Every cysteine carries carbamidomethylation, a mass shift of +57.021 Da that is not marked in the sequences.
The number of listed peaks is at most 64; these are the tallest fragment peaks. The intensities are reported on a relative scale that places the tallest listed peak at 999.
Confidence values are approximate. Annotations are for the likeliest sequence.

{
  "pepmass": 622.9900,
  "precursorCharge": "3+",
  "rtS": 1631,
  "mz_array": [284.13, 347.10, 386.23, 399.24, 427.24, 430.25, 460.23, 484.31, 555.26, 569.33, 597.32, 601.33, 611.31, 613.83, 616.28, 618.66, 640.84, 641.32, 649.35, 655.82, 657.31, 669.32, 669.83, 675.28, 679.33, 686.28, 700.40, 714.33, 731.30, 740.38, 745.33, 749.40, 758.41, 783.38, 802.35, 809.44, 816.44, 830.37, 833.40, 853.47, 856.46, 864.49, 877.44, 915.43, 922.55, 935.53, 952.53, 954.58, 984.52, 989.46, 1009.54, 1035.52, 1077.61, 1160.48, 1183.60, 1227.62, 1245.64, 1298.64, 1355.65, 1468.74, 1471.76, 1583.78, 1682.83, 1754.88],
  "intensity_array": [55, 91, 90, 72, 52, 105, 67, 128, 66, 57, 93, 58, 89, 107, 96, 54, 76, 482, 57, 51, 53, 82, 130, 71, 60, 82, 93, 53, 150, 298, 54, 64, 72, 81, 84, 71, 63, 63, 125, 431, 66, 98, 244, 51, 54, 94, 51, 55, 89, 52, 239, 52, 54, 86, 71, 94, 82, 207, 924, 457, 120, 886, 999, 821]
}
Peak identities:
641.32,y6
740.38,y7 +V
853.47,y8 +L
427.24,y8²⁺
952.53,y9 +V
1009.54,y10 +G
1298.64,y12 +CE
1355.65,y13 +G
1468.74,y14 +L
1583.78,y15 +D
1682.83,y16 +V
877.44,y17²⁺ +A
569.33,b6
915.43,b9 +CEG
669.32,y13-H2O²⁺
783.38,y15-H2O²⁺
833.40,y16-NH3²⁺
669.83,y13-H2O²⁺ 13C
Candidates:
  IAVDLGCEGVLVSNHGAR, probability 0.99
Matched intensity: 58%; Backbone bonds with an ion: 11 of 17; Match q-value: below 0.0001

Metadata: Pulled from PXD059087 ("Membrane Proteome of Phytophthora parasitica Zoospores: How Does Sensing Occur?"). The sample derives from Phytophthora nicotianae. Recorded for this sample: material: zoospore flagella membrane fraction; time: zoospore stage; medium: V8 liquid medium, then 2% water agar for 7 days, zoospores released in water; extract: membrane-enriched (Mem-PER), SDS-PAGE gel band in-gel tryptic digest. Cleaved with trypsin. The experiment used timsTOF Pro as its mass spectrometer.